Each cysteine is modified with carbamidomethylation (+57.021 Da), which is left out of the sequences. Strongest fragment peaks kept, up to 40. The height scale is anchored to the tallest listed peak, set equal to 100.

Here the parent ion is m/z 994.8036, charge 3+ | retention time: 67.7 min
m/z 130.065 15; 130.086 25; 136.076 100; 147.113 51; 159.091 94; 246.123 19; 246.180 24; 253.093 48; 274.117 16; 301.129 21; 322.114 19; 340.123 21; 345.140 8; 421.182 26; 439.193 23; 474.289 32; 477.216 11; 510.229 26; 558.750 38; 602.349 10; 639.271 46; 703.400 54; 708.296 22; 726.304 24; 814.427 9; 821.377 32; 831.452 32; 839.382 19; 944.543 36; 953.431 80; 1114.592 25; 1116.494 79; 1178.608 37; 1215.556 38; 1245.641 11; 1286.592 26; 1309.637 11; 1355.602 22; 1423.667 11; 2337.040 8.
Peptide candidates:
- DHSVAESLNYVASWNMSM[Oxidation]LQTQDLVK 0.98
Mods: oxidation on M18
Monoisotopic mass: 2981.3899 Da
Mass error: -0.3 ppm
Matched intensity: 96%
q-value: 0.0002
Species: Homo sapiens
Measured neutral mass: 2981.389 Da
Order taken from the database: D1-H2, S13-W14, S17-M18, D23-L24
Ion assignments: y1-NH3 at 130.086, imm(Y) at 136.076, y1 at 147.113, imm(W) at 159.091, int. SW-CO at 246.123, y2 at 246.180, b2 at 253.093, int. SW at 274.117, int. WN at 301.129, b3-H2O at 322.114, b3 at 340.123, int. TQD at 345.140, b4-H2O at 421.182, b4 at 439.193, y4 at 474.289, b9^2 at 477.216, b5 at 510.229, b10^2 at 558.750, y5 at 602.349, b6 at 639.271, y6 at 703.400, b7-H2O at 708.296, b7 at 726.304, y7-NH3 at 814.427, b8-H2O at 821.377, y7 at 831.452, b8 at 839.382, y8 at 944.543, b9 at 953.431, b10 at 1116.494, y10 at 1178.608, b11 at 1215.556, y11-CH4SO at 1245.641, b12 at 1286.592, y11 at 1309.637, b13-H2O at 1355.602, y12 at 1423.667

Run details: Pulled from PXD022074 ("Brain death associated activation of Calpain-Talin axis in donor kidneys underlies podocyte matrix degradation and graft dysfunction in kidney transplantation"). The sample originates from Homo sapiens. Enzyme used for proteolysis: trypsin. Instrument for these spectra: Q Exactive HF.